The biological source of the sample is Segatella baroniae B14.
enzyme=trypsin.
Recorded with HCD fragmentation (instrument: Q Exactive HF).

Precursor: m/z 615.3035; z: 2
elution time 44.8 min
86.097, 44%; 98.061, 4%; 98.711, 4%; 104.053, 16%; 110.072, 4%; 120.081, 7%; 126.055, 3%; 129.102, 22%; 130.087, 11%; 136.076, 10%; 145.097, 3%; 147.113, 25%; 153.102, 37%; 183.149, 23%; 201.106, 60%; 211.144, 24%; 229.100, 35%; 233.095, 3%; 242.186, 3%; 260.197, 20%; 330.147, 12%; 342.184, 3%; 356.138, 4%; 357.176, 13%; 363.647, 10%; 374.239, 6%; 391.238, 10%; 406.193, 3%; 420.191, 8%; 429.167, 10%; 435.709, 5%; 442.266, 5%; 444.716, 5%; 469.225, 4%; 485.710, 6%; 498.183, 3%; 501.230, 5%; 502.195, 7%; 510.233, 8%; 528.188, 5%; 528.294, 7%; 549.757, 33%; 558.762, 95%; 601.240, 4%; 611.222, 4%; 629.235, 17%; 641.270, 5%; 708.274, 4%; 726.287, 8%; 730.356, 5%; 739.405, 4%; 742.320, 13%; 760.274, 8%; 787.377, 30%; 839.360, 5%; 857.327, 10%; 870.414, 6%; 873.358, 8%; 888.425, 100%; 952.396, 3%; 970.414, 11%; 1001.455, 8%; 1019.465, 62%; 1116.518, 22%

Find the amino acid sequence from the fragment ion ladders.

A precursor at m/z 615.3035 with charge 2+ means a neutral mass of 1228.592 Da.

y-ion ladder, read starting at the C-terminus, from H2O plus a proton (19.018):
y1 147.113: +128.095 = K
y2 260.197: +113.084 = L/I
y3 391.238: +131.041 = M
y4 528.294: +137.056 = H
y6 730.356: +202.062 = possibly A + M, or D + S
y7 787.377: +57.021 = G
y8 888.425: +101.048 = T
y9 1019.465: +131.040 = M
y10 1116.518: +97.053 = P
What is left from the last y ion to MH+: 113.08 = L/I

The b series is read from the N-terminus and starts from a proton (1.007):
b2 211.144: +210.137 = possibly L/I + P
b3 342.184: +131.040 = M
b(n) 970.414: +628.230 = a gap, left open
The gap from the last b ion to the whole peptide (MH+, less water) is 241.18, which corresponds to possibly K + L/I

That gives LPMTG<202.062>HMLK; these steps do not settle the rest. Mass does not tell L from I, so L stands for either.

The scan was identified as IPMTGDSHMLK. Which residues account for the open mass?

202.062 Da is DS, whose residues add up to 202.059.
The whole peptide comes to 1228.594 Da, against 1228.592 measured.

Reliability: very strong
Marked peaks:
ion	m/z
immonium L/I	86.097
immonium M	104.053
immonium H	110.072
y1-H2O	129.102
y1-NH3	130.087
y1	147.113
a2	183.149
int(PM-CO)	201.106
b2	211.144
int(PM)	229.100
int(MT)	233.095
y2-H2O	242.186
y2	260.197
int(PMT)	330.147
b3	342.184
int(SHM)	356.138
y3	391.238
b8++	420.191
y8-H2O++	435.709
y8++	444.716
int(SHML)	469.225
b9++	485.710
y9-H2O++	501.230
int(PMTGD)	502.195
y9++	510.233
y4	528.294
y10-H2O++	549.757
y10++	558.762
y6	730.356
y7	787.377
y8-H2O	870.414
y8	888.425
b9-H2O	952.396
b9	970.414
y9-H2O	1001.455
y9	1019.465
y10	1116.518